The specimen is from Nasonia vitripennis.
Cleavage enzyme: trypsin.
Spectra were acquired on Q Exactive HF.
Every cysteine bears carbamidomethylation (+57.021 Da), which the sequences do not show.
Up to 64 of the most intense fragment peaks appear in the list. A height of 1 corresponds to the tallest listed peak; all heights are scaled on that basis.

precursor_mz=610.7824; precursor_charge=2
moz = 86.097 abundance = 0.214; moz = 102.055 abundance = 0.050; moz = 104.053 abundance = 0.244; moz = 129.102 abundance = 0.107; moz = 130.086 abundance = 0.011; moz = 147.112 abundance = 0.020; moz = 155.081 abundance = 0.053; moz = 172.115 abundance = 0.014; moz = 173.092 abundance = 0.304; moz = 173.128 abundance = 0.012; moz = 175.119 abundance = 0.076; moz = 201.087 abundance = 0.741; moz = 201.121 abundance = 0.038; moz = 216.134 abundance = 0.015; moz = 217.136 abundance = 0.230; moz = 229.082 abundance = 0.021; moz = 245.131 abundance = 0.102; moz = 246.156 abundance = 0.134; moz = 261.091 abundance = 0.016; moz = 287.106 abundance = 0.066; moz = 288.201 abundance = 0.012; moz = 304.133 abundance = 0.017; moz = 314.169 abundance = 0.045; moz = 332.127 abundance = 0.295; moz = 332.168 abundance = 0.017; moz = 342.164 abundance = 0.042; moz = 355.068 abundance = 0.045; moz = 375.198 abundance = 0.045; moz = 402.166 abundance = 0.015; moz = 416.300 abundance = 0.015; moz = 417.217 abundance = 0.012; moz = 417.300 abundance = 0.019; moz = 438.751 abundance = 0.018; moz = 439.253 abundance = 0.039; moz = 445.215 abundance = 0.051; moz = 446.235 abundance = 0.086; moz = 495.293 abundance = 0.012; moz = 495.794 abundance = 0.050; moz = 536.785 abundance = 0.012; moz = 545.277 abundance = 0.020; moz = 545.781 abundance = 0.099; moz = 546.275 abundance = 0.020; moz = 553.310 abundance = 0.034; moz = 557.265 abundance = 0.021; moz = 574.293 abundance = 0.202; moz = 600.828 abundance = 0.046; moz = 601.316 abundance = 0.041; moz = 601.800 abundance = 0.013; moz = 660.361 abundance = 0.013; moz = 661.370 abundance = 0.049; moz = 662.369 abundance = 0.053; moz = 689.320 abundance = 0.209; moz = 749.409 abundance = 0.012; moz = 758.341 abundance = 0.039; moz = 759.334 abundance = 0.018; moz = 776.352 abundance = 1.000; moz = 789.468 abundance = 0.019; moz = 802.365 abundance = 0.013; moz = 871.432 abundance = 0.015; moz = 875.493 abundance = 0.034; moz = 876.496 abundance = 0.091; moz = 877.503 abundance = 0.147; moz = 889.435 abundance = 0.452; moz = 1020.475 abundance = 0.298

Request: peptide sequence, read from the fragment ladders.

A neutral mass of 1219.550 Da follows from the precursor at m/z 610.7824 with charge 2+.

The y ions, taken from the C-terminus, build up from water plus a proton (19.018):
y1 175.119: +156.101 = R
y2 246.156: +71.037 = A
y3 375.198: +129.042 = E
y4 446.235: +71.037 = A
y5 574.293: +128.058 = Q
y6 689.320: +115.027 = D
y7 776.352: +87.032 = S
y8 889.435: +113.083 = L/I
y9 1020.475: +131.040 = M
Intact peptide (MH+) less the final y ion: 200.08 = possibly A + E (order not shown)

b ladder as read from the N-terminus, with a proton (1.007) as the base:
b2 201.087: +200.080 = possibly A + E (order not shown)
b3 332.127: +131.040 = M
b4 445.215: +113.088 = L/I

The steps fix <gap 200.080>MLSDQAEAR, where a mass stands for residues that they leave open. L = Leu or Ile.

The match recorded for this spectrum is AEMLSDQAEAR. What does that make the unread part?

The gap of 200.080 is AE, calculated 200.080.
The peptide's calculated mass is 1219.550 Da.

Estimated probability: 0.99
Peak annotations: y7 = 776.352, b2 = 201.087, y8 = 889.435, a2 = 173.092, y9 = 1020.475, b3 = 332.127, Imm-M = 104.053, int ML-CO = 217.136, Imm-L/I = 86.097, y6 = 689.320, y5 = 574.293, y2 = 246.156, int ML = 245.131, y4 = 446.235, y1 = 175.119, b4 = 445.215, Imm-E = 102.055, y3 = 375.198, y7-H2O = 758.341, int LS = 201.121, y5-NH3 = 557.265, a3 = 304.133, int EM = 261.091, y8-H2O = 871.432, a4 = 417.217, int LS-CO = 173.128